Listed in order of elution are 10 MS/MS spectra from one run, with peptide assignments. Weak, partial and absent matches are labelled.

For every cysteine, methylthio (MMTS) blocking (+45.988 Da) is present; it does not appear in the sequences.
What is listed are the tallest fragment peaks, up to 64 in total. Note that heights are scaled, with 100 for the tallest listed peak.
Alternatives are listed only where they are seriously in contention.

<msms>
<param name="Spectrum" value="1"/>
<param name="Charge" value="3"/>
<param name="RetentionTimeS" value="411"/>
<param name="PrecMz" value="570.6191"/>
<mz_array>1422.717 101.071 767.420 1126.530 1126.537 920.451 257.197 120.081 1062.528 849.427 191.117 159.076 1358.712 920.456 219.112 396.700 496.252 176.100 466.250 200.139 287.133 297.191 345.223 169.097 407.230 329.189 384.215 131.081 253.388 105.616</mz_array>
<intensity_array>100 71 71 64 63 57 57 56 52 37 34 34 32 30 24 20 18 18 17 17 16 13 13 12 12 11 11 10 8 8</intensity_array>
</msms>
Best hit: TGQPAKPM[Oxidation]DPSLAHSR at M+1
Estimated confidence: 0.60
Other possibilities: none close
Annotation:
- 101.071: Imm-Q
- 131.081: a2
- 159.076: b2
- 287.133: b3
- 297.191: internal PAK
- 384.215: y7++
- 767.420: y7
- 1062.528: b11-CH4SO
- 1126.530: b11
- 1422.717: y13

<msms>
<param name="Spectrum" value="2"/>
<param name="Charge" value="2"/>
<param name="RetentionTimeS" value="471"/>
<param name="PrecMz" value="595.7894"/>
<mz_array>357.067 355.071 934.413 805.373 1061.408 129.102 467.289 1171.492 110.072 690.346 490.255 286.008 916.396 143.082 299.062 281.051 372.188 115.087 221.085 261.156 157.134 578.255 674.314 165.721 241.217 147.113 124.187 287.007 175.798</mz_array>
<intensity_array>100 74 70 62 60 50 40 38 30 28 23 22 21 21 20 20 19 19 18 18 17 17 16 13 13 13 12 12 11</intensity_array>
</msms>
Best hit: AAIEDAETQNK at M+1
Estimated confidence: 0.99
Other possibilities: none close
Elemental formula: C48H80N14O21
Annotation:
- 115.087: a2
- 129.102: y1-H2O
- 143.082: b2
- 147.113: y1
- 261.156: y2
- 372.188: y3-NH3
- 490.255: y4
- 690.346: y6
- 805.373: y7
- 916.396: y8-H2O
- 934.413: y8

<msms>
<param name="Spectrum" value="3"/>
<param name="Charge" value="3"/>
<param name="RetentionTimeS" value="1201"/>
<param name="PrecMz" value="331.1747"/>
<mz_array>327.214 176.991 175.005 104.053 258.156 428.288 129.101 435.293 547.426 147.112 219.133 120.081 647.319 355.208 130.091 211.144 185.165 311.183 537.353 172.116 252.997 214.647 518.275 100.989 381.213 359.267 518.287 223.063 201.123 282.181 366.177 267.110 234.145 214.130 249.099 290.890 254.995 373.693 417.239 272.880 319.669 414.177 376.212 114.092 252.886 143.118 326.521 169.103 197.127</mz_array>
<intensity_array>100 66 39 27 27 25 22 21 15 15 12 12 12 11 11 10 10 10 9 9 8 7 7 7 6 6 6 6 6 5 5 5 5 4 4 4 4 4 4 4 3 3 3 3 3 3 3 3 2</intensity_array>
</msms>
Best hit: MLVEHFSK at M+1
Estimated confidence: 0.90
Other possibilities: none close
Elemental formula: C45H71N11O12S
Annotation:
- 104.053: Imm-M
- 120.081: Imm-F
- 129.101: y1-H2O
- 147.112: y1
- 234.145: y2
- 373.693: y6++
- 381.213: y3
- 518.275: y4
- 647.319: y5

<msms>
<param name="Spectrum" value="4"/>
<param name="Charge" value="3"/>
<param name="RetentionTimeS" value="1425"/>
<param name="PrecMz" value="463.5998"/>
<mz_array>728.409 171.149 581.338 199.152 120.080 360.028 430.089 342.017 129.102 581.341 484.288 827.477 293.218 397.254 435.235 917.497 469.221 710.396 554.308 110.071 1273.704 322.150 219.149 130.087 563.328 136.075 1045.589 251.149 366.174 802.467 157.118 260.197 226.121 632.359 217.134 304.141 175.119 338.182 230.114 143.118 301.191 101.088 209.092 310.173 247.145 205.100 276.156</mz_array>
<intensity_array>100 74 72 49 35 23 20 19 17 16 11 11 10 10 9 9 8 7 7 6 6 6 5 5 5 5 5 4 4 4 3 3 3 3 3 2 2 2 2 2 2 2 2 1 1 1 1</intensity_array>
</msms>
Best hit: LIDKDGIKDLEK at M+2
Estimated confidence: 0.85
Other possibilities: none close
Elemental formula: C61H107N15O21
Annotation:
- 129.102: y1-H2O
- 130.087: y1-NH3
- 276.156: y2
- 632.359: y5
- 802.467: y7
- 917.497: y8
- 1045.589: y9
- 1273.704: y11

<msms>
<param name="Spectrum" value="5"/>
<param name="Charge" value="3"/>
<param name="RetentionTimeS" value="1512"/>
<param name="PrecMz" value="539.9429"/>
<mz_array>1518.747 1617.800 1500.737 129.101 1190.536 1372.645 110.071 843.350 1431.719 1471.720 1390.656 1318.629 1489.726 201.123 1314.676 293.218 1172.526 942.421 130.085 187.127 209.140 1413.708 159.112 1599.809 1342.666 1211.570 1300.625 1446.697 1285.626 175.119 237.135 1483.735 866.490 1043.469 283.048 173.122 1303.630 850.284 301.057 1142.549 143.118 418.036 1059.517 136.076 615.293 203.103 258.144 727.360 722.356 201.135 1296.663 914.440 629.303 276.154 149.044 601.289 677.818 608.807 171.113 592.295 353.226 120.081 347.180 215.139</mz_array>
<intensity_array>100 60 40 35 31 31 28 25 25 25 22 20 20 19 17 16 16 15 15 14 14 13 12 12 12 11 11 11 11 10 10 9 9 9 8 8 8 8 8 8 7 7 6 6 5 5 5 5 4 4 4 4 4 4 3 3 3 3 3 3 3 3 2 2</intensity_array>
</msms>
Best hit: VSLKPAHIEESLEK plus a calcium ion in place of two protons (+37.947 Da), site not determined
Estimated confidence: 0.90
Other possibilities: none close
Annotation:
- 110.071: Imm-H
- 129.101: y1-H2O
- 130.085: y1-NH3
- 159.112: a2
- 201.123: internal SL
- 258.144: y2-H2O
- 276.154: y2
- 615.293: b11++
- 1142.549: b10
- 1172.526: y10-H2O
- 1190.536: y10
- 1211.570: b11-H2O
- 1300.625: y11-H2O
- 1314.676: a12
- 1318.629: y11
- 1342.666: b12
- 1413.708: y12-H2O
- 1431.719: y12
- 1471.720: b13
- 1500.737: y13-H2O
- 1518.747: y13

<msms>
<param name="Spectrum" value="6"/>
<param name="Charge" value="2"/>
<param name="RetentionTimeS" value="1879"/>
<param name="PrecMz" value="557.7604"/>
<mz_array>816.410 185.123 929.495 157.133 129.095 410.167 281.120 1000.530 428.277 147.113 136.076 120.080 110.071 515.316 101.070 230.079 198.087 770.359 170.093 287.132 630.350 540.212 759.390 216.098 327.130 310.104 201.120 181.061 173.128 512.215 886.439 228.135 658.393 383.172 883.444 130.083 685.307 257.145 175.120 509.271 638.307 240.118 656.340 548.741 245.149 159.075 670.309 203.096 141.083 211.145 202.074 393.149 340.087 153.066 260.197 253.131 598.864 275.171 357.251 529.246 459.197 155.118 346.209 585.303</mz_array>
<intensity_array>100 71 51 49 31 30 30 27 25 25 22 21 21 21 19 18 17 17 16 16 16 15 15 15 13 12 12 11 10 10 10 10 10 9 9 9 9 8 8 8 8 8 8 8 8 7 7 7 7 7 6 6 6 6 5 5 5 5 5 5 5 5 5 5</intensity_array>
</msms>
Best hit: NDLMEYAQK at M+3
Estimated confidence: 0.85
Other possibilities: none close
Elemental formula: C47H74N12O17S
Annotation:
- 101.070: Imm-Q
- 136.076: Imm-Y
- 147.113: y1
- 230.079: b2
- 275.171: y2
- 346.209: y3
- 509.271: y4
- 638.307: y5

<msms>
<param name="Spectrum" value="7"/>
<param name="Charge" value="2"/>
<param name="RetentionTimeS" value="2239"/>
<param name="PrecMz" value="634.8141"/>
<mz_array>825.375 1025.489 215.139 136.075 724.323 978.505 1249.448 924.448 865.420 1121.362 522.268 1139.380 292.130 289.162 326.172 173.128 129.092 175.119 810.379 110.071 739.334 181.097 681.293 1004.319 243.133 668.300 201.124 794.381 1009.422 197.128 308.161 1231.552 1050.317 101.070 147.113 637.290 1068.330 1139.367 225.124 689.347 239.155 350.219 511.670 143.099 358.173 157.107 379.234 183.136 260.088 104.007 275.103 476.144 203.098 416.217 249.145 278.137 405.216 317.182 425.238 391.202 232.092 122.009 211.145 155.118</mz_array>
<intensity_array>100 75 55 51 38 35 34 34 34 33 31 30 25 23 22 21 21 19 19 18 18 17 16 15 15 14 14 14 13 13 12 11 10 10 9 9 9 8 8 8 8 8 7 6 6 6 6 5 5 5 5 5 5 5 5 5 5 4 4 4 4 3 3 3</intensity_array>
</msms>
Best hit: EITVTSDFAER at M+1
Estimated confidence: 0.99
Other possibilities: none close
Elemental formula: C54H86N14O21
Annotation:
- 157.107: y1-H2O
- 175.119: y1
- 215.139: a2
- 225.124: b2-H2O
- 243.133: b2
- 326.172: b3-H2O
- 358.173: y3-NH3
- 425.238: b4-H2O
- 522.268: y4
- 637.290: y5
- 724.323: y6
- 825.375: y7
- 924.448: y8
- 1025.489: y9

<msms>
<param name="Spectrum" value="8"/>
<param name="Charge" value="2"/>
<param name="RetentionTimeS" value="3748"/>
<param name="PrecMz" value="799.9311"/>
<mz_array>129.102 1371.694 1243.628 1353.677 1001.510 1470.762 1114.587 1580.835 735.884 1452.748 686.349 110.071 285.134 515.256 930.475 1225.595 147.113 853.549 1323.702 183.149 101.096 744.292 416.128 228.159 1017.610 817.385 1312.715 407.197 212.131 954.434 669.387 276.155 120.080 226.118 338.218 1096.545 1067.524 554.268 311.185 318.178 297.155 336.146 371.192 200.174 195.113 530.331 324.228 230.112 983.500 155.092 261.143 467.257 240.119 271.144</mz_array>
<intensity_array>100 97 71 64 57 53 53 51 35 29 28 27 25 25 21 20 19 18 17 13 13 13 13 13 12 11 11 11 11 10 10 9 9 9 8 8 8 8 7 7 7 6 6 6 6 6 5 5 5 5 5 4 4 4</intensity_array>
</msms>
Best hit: not identified

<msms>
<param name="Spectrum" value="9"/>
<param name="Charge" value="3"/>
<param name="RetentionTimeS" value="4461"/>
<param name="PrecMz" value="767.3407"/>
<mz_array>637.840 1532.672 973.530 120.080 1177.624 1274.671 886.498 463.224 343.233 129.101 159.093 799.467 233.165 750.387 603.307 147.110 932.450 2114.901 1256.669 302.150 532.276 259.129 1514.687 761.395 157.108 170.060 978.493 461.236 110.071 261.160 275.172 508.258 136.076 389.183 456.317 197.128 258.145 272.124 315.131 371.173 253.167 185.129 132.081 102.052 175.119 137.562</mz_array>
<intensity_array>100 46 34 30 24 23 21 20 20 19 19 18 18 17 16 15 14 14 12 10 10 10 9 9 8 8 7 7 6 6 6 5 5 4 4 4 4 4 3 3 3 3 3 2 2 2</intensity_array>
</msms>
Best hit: GVDESCIQQDAQDLFAAGEQK at M+2
Estimated confidence: 0.90
Other possibilities: none close
Elemental formula: C94H148N26O37S2
Annotation:
- 120.080: Imm-F
- 129.101: a2
- 147.110: y1
- 258.145: y2-NH3
- 272.124: b3
- 275.172: y2
- 315.131: internal QDA
- 461.236: y4
- 532.276: y5
- 603.307: y6
- 750.387: y7
- 978.493: y9

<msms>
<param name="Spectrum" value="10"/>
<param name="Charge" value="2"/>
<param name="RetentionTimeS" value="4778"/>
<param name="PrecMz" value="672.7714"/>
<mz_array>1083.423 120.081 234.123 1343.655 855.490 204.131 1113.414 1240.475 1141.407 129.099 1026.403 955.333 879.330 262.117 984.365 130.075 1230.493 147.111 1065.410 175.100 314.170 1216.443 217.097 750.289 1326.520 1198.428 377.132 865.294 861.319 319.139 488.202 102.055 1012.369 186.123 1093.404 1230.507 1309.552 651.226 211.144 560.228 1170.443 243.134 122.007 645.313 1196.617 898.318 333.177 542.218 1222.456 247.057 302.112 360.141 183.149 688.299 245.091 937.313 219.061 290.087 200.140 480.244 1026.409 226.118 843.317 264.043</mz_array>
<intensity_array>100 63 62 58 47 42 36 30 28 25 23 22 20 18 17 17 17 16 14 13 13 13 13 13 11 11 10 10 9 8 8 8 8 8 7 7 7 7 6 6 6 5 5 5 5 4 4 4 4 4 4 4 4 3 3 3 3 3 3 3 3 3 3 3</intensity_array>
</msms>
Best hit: NFGFEVCFEGK with a sodium ion in place of a proton (+21.982 Da) (unlocalised)
Estimated confidence: 0.90
Other possibilities: none close
Annotation:
- 102.055: Imm-E
- 120.081: Imm-F
- 147.111: y1
- 186.123: y2-H2O
- 204.131: y2
- 234.123: a2
- 245.091: b2-NH3
- 262.117: b2
- 302.112: b3-NH3
- 319.139: b3
- 333.177: y3
- 480.244: y4
- 542.218: y9++
- 861.319: y7-H2O
- 865.294: b7
- 879.330: y7
- 984.365: a8
- 1012.369: b8
- 1026.403: y8
- 1065.410: y9-H2O
- 1083.423: y9
- 1113.414: a9
- 1141.407: b9
- 1198.428: b10
- 1230.493: y10

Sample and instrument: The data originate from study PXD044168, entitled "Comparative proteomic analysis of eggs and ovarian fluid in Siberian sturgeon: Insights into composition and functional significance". The sample analysed here came from Acipenser baerii. Protease for the digest: trypsin. The measurements were made on Orbitrap Exploris 480.